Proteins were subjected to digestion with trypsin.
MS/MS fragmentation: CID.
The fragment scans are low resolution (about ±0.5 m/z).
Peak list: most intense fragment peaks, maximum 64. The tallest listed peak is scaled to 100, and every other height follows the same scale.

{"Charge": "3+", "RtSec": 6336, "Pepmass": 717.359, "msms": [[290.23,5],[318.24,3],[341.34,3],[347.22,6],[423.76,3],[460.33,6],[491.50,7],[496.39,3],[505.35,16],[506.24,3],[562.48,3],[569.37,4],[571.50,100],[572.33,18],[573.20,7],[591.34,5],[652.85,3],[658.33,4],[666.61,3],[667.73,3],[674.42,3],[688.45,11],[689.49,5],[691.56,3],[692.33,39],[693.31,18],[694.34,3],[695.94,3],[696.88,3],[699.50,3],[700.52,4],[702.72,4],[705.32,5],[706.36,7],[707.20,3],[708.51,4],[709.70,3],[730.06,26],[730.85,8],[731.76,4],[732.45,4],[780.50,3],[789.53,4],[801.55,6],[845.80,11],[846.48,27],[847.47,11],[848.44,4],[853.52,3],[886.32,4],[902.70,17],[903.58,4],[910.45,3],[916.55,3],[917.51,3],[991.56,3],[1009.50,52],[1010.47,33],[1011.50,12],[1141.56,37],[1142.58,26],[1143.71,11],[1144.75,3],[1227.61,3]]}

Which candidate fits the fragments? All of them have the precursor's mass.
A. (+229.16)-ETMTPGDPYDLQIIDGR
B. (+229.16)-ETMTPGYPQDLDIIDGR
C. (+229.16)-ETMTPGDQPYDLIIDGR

Choose B, (+229.16)-ETMTPGYPQDLDIIDGR. Number of matched b and y ions: 11 for A, 17 for B and 12 for C.

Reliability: 0.99
Matched peaks:
mz,ion
347.22,y3
688.45,y6
801.55,y7
916.55,y8
1141.56,y10
571.50,y10++
652.85,y11++
730.06,y13++
591.34,b3
692.33,b4
846.48,b6
1009.50,b7
505.35,b7++
902.70,b14++
674.42,b4-H2O
991.56,b7-H2O
845.80,y15++ or b13++
689.49,y6 iso1
693.31,b4 iso1
847.47,b6 iso1
1010.47,b7 iso1
1142.58,y10 iso1